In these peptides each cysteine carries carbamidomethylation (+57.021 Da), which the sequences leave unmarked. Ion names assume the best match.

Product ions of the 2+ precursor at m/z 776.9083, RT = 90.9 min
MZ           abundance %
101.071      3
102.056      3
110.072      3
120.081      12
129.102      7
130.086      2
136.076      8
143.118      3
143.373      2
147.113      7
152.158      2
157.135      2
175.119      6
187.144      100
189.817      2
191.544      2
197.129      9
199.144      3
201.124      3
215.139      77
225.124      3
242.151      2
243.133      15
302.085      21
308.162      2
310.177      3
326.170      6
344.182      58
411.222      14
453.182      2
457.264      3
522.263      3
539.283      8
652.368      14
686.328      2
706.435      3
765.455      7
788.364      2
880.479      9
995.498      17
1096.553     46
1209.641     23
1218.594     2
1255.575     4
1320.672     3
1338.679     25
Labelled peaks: Imm-Q at 101.07, Imm-E at 102.06, y1-H2O+ at 129.10, y1-NH3+ at 130.09, Imm-Y at 136.08, y1+ at 147.11, a2+ at 187.14, b2-H2O+ at 197.13, b2+ at 215.14, int LE-H2O at 225.12, int LQ at 242.15, int LE at 243.13, y2+ at 310.18, b3-H2O+ at 326.17, b3+ at 344.18, y3+ at 411.22, b4+ at 457.26, y4+ at 539.28, y5+ at 652.37, y6+ at 765.46, b7+ at 788.36, y7+ at 880.48, y8+ at 995.50, y9+ at 1096.55, y10+ at 1209.64, y11-H2O+ at 1320.67, y11+ at 1338.68
Best candidate: TLEITDDILQTYK
Estimated probability: 98%
Modifications: none | Calculated monoisotopic mass: 1551.8032 Da | Precursor error: -0.7 ppm | Share of listed intensity explained: 86% | Measured neutral mass: 1551.802 Da | Order not shown by the fragments: T1-L2

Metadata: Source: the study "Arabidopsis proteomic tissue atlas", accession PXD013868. The analysed material came from Arabidopsis thaliana. Digest: trypsin. Instrument used: Q Exactive HF. Fragmentation used: HCD.